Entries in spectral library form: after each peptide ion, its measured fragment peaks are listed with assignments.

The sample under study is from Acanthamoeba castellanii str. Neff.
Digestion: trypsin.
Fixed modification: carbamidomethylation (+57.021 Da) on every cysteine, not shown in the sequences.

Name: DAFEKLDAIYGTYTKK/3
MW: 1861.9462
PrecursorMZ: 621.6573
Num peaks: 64
110.072 79
120.081 248 F immonium
129.103 272 y1-H2O
130.087 44 y1-NH3
136.076 822 Y immonium
147.113 69 y1
159.077 240 a2
173.129 128
175.119 42
178.053 48
187.072 126 b2
187.144 79
199.181 36
210.025 163
221.092 36 internal YG
230.150 114 internal TK
240.134 46
265.118 45 internal TY
275.208 72 y2
277.118 46 internal FE
304.129 39 internal YGT-H2O
317.166 50
322.140 39 internal YGT
334.140 59 b3
376.255 87 y3
423.188 44 internal GTYT
428.251 98 internal KLDA
463.182 44 b4
539.326 88
541.335 81
557.295 73
640.369 122 y5
670.386 34
679.380 91 y6-H2O
686.348 54 b6-H2O
697.389 682 y6
704.364 191 b6
714.345 44
732.356 35
775.398 51
817.451 45
819.387 170 b7
842.442 207 y7-H2O
860.452 999 y7
862.445 45
872.411 39 b8-H2O
879.555 117
890.426 582 b8
934.493 59
950.537 67
973.532 76 y8
982.502 38
1003.509 202 b9
1083.643 34
1159.598 66 y10
1211.628 57
1240.747 156
1400.781 92 y12
1529.811 85 y13
1644.767 52
1658.853 55
1662.790 68
1676.886 192 y14
1862.993 78
Estimated confidence: 99%

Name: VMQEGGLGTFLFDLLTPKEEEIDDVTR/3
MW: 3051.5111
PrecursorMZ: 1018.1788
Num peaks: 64
101.071 152 Q immonium
104.053 35 M immonium
155.118 98
175.119 22 y1
203.121 193 a2
230.113 36 internal QE-CO
231.116 99 b2
240.097 21 internal QE-H2O
241.082 26
258.109 88 internal QE
260.106 78 internal MQ
315.130 24 internal QEG
355.125 55
359.175 122 b3
375.236 72 y3
389.147 31 internal MQE
440.213 35
468.210 34
488.216 29 b4
490.262 98 y4
567.281 24
605.288 31 y5
687.347 21
718.373 32 y6
755.333 26 b8-NH3
794.413 21
847.423 22 y7
936.461 46
976.464 43 y8
1105.503 35 y9
1142.077 26
1227.123 41
1233.601 28 y10
1274.651 40 y23-NH3^2
1283.170 189 y23^2
1284.632 45
1330.650 701 y11
1338.687 32
1347.685 29 y24^2
1349.170 41
1394.177 22
1403.700 32
1431.696 387 y12
1544.786 122 y13
1546.752 22
1657.868 106 y14
1772.889 101 y15
1918.955 35
1919.947 201 y16
2033.045 179 y17
2180.113 272 y18
2281.162 156 y19
2320.176 155 y20-H2O
2338.181 999 y20
2451.270 124 y21
2491.246 33 y22-NH3
2508.292 295 y22
2548.252 33
2565.307 580 y23
2676.346 121 y24-H2O
2694.349 477 y24
2786.381 115
2804.386 617 y25-H2O
2822.415 132 y25
Estimated confidence: 99%

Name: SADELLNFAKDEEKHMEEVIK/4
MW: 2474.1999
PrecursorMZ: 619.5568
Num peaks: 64
102.056 36 E immonium
110.072 45 H immonium
120.081 81 F immonium
129.103 202 y1-H2O
130.087 99 y1-NH3
131.082 999 a2
136.076 45
147.113 176 y1
157.134 89
159.077 487 b2
159.092 54
178.054 47
185.165 44
187.072 54 internal AD
199.181 49 internal LL-CO
210.026 230
215.139 45 internal EL-CO
217.081 123 internal DE-CO
227.176 35 internal LL
228.135 55 internal LN
243.134 34 internal EL
245.077 354 internal DE
260.197 97 y2
262.119 39 internal NF
274.103 97 b3
358.161 195 internal DEL
375.203 37 internal LNF
494.307 46
617.344 57 y5
692.360 64
728.701 43
735.375 29
748.392 130 y6
773.719 26
822.957 64
850.905 109
851.393 57
873.476 50
885.459 405 y7
886.445 43
907.434 64
980.496 64 y16^2
981.991 47
1013.545 39 y8
1037.020 58
1237.717 724
1386.641 28 y11
1514.736 142 y12
1585.789 240 y13
1587.737 127
1732.851 365 y14
1829.855 212 y15-NH3
1831.887 49
1846.898 832 y15
1942.948 76 y16-NH3
1959.984 894 y16
2057.943 179
2073.050 420 y17
2184.088 152 y18-H2O
2186.091 46
2202.105 175 y18
2299.091 54
2317.134 840 y19
2388.157 60 y20
Estimated confidence: 99%

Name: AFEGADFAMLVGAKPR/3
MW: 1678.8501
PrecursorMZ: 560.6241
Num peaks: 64
102.056 47 E immonium
104.053 44 M immonium
110.072 43
120.081 987 F immonium
129.102 70
134.993 84
136.076 75
136.989 72
159.092 75
175.119 55 y1
187.071 38 internal EG
191.118 999 a2
210.025 230
211.009 81
212.022 141
213.005 78
219.113 354 b2
231.116 37
233.164 28
244.093 75 internal GAD
249.123 59 internal FE-CO
257.124 29
263.102 33 internal DF
272.172 144 y2
277.118 59 internal FE
314.200 39 y6^2
315.114 62
334.140 92 internal FEG
339.112 43
346.992 97
348.988 63
350.152 29 internal FAM
355.125 113
360.155 32
363.167 29
373.135 56 internal EGAD
387.270 29
391.160 29 internal GADF
400.267 69 y3
462.199 45
471.305 63 y4
474.198 33
488.166 63
502.191 83
516.162 269
524.329 29
528.325 685 y5
573.230 121 b6-H2O
591.242 34 b6
593.235 35
627.394 593 y6
704.268 31
722.383 49
722.873 43 y14-NH3^2
740.478 527 y7
871.518 683 y8
942.555 594 y9
944.549 32
1089.620 345 y10
1204.661 186 y11
1205.632 37
1275.684 48 y12
1332.707 409 y13
1461.752 323 y14
Estimated confidence: 99%

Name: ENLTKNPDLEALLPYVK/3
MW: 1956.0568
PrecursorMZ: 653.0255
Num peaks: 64
102.055 160 a1
129.102 178 y1-H2O
130.086 36 y1-NH3
136.076 92 Y immonium
147.113 67 y1
157.133 35 internal AL-CO
178.053 144
185.128 35 internal AL
199.071 47
199.180 42 internal LL-CO
210.025 350
213.087 127 internal PD
215.139 41 internal LT
216.098 30 a2
226.082 140 b2-H2O
227.176 54 internal LL
230.150 70 internal TK
233.128 53 internal PY-CO
243.132 55 internal LE
244.093 168 b2
246.181 111 y2
261.123 159 internal PY
263.139 131 internal YV
279.083 182
311.171 66
314.171 49 internal LEA
326.171 41 internal PDL
339.166 55 b3-H2O
344.193 51 internal TKN
360.192 136 internal PYV
392.167 272
409.249 52 y3
440.213 120 b4-H2O
455.220 115
506.297 999 y4
556.272 102
568.309 84 b5-H2O
601.371 41
619.381 340 y5
664.339 31
665.328 69
669.357 68
682.352 202 b6-H2O
697.352 51
700.363 80 b6
732.466 307 y6
752.406 32
798.402 46
803.502 499 y7
869.434 32
877.412 76
894.430 409 b8-H2O
912.443 169 b8
914.543 36
932.546 303 y8
990.491 34
1007.521 51 b9-H2O
1025.520 42 b9
1045.636 128 y9
1154.563 48 b10
1257.707 113 y11
1411.739 64
1499.843 72 y13
1600.889 46 y14
Estimated confidence: 99%